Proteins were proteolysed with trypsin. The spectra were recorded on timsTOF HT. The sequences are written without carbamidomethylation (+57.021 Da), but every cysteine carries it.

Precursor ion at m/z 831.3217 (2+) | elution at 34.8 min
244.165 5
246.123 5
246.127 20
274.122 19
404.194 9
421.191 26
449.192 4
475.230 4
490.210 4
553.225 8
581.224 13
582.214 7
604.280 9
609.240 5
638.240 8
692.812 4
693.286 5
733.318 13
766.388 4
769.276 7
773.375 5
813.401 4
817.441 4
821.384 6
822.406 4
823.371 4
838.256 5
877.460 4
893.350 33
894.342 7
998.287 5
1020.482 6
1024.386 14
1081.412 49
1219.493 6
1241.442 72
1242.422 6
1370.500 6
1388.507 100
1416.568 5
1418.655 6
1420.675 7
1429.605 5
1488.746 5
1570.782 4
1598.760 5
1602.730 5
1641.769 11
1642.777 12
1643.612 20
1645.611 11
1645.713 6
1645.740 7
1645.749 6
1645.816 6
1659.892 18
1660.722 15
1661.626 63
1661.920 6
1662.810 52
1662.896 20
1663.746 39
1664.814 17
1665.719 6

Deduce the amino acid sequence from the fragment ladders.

The 2+ precursor ion, m/z 831.3217, has neutral mass 1660.629 Da.

y series, C-terminal end first, starting from the mass of water plus a proton (19.018):
y2 244.165: +225.147 = a gap consistent with K + P
y3 404.194: +160.029 = C(+57.02)
y4 475.230: +71.036 = A
y5 604.280: +129.050 = E
y6 733.318: +129.038 = E
y7 893.350: +160.032 = C(+57.02)
y8 1024.386: +131.036 = M
y9 1081.412: +57.026 = G
y10 1241.442: +160.030 = C(+57.02)
y11 1388.507: +147.065 = F
Taking the last y ion from MH+ leaves 273.13 = a gap consistent with C(+57.02) + L/I, or S + W

From the N-terminus, the b series, with one proton (1.007) as its origin:
b2 274.122: +273.115 = a gap consistent with C(+57.02) + L/I, or S + W
b3 421.191: +147.069 = F
b4 581.224: +160.033 = C(+57.02)
b5 638.240: +57.016 = G
b6 769.276: +131.036 = M

Reading, N- to C-terminus: <273.115>FCGMCEEAC<225.147> (unresolved stretches are given as masses).

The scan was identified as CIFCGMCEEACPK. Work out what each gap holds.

- C(cam)I: calculated 273.115, observed 273.115
- PK: calculated 225.148, observed 225.147
The peptide's calculated mass is 1660.618 Da.

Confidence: 0.99
Fragment matches:
| m/z | ion |
|---|---|
| 244.165 | y2 |
| 404.194 | y3 |
| 475.230 | y4 |
| 604.280 | y5 |
| 733.318 | y6 |
| 893.350 | y7 |
| 1024.386 | y8 |
| 1081.412 | y9 |
| 1241.442 | y10 |
| 1388.507 | y11 |
| 274.122 | b2 |
| 421.191 | b3 |
| 581.224 | b4 |
| 638.240 | b5 |
| 769.276 | b6 |
| 1370.500 | y11-18 |
| 246.127 | a2 |
| 553.225 | a4 |
| 1661.626 | parent |